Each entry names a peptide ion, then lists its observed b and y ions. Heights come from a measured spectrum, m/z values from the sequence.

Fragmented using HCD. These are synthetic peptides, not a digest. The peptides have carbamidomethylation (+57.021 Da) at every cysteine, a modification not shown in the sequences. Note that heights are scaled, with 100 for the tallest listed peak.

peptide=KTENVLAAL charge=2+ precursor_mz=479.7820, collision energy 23
132.102(49%) y(1)
203.139(51%) y(2)
274.176(8%) y(3)
343.198(20%) b(6)++
378.716(32%) b(7)++
387.260(4%) y(4)
414.235(11%) b(8)++
473.235(1%) b(4)
572.304(21%) b(5)
685.388(33%) b(6)
729.414(1%) y(7)
756.425(100%) b(7)
827.462(81%) b(8)

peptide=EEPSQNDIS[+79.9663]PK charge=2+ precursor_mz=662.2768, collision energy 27
244.166(6%) y(2)
259.092(9%) b(2)
411.164(7%) y(3)
533.234(100%) y(9)++
639.275(3%) y(5)
753.318(8%) y(6)
968.408(9%) y(8)
1065.461(24%) y(9)

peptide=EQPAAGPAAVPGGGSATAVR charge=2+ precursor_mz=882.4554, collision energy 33
175.119(3%) y(1)
258.108(10%) b(2)
355.161(1%) b(3)
426.198(3%) b(4)
497.235(4%) b(5)
554.257(3%) b(6)
718.384(1%) y(8)
753.905(17%) y(18)++
775.406(3%) y(9)
793.384(1%) b(9)
872.458(100%) y(10)
892.452(3%) b(10)
971.527(17%) y(11)
1042.564(10%) y(12)
1113.601(2%) y(13)
1210.654(23%) y(14)
1267.675(28%) y(15)
1338.712(11%) y(16)
1409.750(2%) y(17)
1506.802(6%) y(18)

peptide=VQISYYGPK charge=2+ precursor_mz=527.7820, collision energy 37
147.113(10%) y(1)
228.134(73%) b(2)
244.166(48%) y(2)
301.187(92%) y(3)
341.218(3%) b(3)
464.250(64%) y(4)
627.314(24%) y(5)
714.346(89%) y(6)
827.430(100%) y(7)
955.488(6%) y(8)

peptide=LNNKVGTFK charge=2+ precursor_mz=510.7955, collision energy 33
147.113(63%) y(1)
228.134(54%) b(2)
294.181(41%) y(2)
340.211(2%) y(6)++
342.177(9%) b(3)
395.229(11%) y(3)
397.232(24%) y(7)++
452.250(85%) y(4)
454.253(85%) y(8)++
470.272(6%) b(4)
551.319(100%) y(5)
569.341(14%) b(5)
626.362(4%) b(6)
679.414(43%) y(6)
727.410(6%) b(7)
793.457(79%) y(7)
874.478(5%) b(8)
907.500(41%) y(8)

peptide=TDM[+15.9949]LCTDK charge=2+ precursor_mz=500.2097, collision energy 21
147.113(16%) y(1)
217.082(62%) b(2)
262.140(16%) y(2)
363.187(33%) y(3)
364.117(35%) b(3)
392.172(28%) y(6)++
449.686(17%) y(7)++
477.201(16%) b(4)
523.218(48%) y(4)
636.302(43%) y(5)
738.280(8%) b(6)
783.338(100%) y(6)
853.307(10%) b(7)
898.365(26%) y(7)

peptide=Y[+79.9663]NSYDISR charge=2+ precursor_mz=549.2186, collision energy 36
175.119(33%) y(1)
262.151(47%) y(2)
358.080(35%) b(2)
375.235(69%) y(3)
445.112(6%) b(3)
490.262(74%) y(4)
653.325(45%) y(5)
740.357(100%) y(6)
854.400(14%) y(7)

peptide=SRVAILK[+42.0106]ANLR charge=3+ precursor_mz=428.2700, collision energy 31
175.119(12%) y(1)
244.140(3%) b(2)
288.203(7%) y(2)
322.198(7%) y(5)++
343.209(4%) b(3)
378.740(4%) y(6)++
402.246(23%) y(3)
414.246(38%) b(4)
473.283(100%) y(4)
527.330(64%) b(5)
640.414(21%) b(6)
643.389(64%) y(5)
756.473(18%) y(6)
810.520(5%) b(7)

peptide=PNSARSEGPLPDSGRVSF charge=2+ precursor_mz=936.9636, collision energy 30
212.103(3%) b(2)
253.118(2%) y(2)
299.135(3%) b(3)
526.273(9%) b(5)
565.309(2%) y(5)
611.297(2%) b(12)++
613.305(2%) b(6)
652.341(100%) y(6)
742.348(28%) b(7)
752.381(3%) y(14)++
761.374(16%) b(15)++
787.900(4%) y(15)++
799.369(4%) b(8)
810.908(2%) b(16)++
831.416(5%) y(16)++
854.424(13%) b(17)++
864.421(13%) y(8)
888.437(3%) y(17)++
1009.506(16%) b(10)
1074.558(5%) y(10)
1131.579(24%) y(11)
1221.586(67%) b(12)
1347.654(6%) y(13)

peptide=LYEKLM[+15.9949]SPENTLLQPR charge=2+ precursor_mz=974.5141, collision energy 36
175.119(12%) y(1)
272.172(37%) y(2)
277.155(36%) b(2)
400.230(16%) y(3)
406.197(12%) b(3)
513.314(14%) y(4)
534.292(13%) b(4)
626.398(10%) y(5)
647.376(30%) b(5)
727.446(8%) y(6)
771.919(8%) y(13)++
794.412(2%) b(6)
841.489(21%) y(7)
881.444(2%) b(7)
970.532(9%) y(8)
1067.584(100%) y(9)
1154.616(75%) y(10)
1301.652(17%) y(11)
1414.736(11%) y(12)

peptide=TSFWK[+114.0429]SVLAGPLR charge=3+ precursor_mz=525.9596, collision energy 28
175.119(4%) y(1)
189.087(13%) b(2)
193.132(5%) y(3)++
221.642(3%) y(4)++
257.161(4%) y(5)++
288.203(1%) y(2)
313.703(9%) y(6)++
336.155(5%) b(3)
385.256(14%) y(3)
426.206(2%) b(6)++
442.277(73%) y(4)
475.740(3%) b(7)++
513.314(100%) y(5)
522.235(6%) b(4)
527.822(7%) y(9)++
532.282(3%) b(8)++
620.862(14%) y(10)++
626.398(71%) y(6)
694.396(13%) y(11)++
725.467(5%) y(7)
737.912(2%) y(12)++
764.373(8%) b(5)
812.499(11%) y(8)
851.405(8%) b(6)
950.473(16%) b(7)
1054.637(3%) y(9)
1063.557(2%) b(8)

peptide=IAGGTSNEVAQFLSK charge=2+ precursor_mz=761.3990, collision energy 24
147.113(14%) y(1)
185.128(52%) b(2)
234.145(68%) y(2)
242.150(16%) b(3)
299.171(13%) b(4)
347.229(38%) y(3)
400.219(14%) b(5)
487.251(4%) b(6)
494.297(56%) y(4)
561.793(3%) y(10)++
601.294(8%) b(7)
612.317(5%) y(11)++
622.356(35%) y(5)
640.828(6%) y(12)++
669.338(59%) y(13)++
693.393(100%) y(6)
704.857(62%) y(14)++
730.337(12%) b(8)
792.461(64%) y(7)
829.405(14%) b(9)
900.442(6%) b(10)
921.504(31%) y(8)
1028.501(10%) b(11)
1035.547(38%) y(9)
1122.579(60%) y(10)
1175.569(9%) b(12)
1223.627(20%) y(11)
1280.648(14%) y(12)
1288.653(8%) b(13)
1337.670(55%) y(13)
1375.685(2%) b(14)
1408.707(12%) y(14)